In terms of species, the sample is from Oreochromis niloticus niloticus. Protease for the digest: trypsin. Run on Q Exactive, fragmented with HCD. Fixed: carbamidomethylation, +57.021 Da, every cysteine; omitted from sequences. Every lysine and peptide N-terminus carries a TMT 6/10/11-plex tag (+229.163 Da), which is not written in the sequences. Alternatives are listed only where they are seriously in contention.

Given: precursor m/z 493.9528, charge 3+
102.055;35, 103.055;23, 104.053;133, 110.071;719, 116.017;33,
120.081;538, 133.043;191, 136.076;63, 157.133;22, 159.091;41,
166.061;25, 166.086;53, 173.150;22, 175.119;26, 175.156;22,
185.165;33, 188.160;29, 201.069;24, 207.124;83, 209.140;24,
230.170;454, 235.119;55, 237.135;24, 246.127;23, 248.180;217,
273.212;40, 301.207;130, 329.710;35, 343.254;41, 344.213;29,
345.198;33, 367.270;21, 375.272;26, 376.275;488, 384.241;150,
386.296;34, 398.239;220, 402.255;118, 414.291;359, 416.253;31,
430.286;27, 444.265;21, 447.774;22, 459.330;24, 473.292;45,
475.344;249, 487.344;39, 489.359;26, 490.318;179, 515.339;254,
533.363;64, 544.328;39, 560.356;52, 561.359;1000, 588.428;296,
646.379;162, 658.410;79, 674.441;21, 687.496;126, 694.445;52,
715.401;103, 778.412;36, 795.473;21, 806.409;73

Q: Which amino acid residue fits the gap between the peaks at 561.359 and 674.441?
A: The match is leucine or isoleucine (L/I): gap 113.082, residue mass 113.084.

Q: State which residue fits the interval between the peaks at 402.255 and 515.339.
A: Observed 113.084, residue mass 113.084, matched to leucine or isoleucine (L/I).

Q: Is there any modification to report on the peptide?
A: No, none to report.

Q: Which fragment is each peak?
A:
376.275	y(1) +K
490.318	y(2) +N
561.359	y(3) +A
674.441	y(4) +L
301.207	b(1) +A
402.255	b(2) +T
515.339	b(3) +L
646.379	b(4) +M
806.409	b(5) +C
473.292	y(2)-NH3
544.328	y(3)-NH3
384.241	b(2)-H2O
273.212	a(1)
487.344	a(3)
778.412	a(5)
104.053	imm M
133.043	imm C(cam)
230.170	cleaved tag

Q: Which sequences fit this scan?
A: ATLMCLANK (confidence 0.99)
Probably co-isolated: ALFPHVLVK, 3+, precursor 494.66. Ions: b(2) 414.291, y(2) 475.344, y(3) 588.428, b(4) 658.410, y(4) 687.496, b(5) 795.473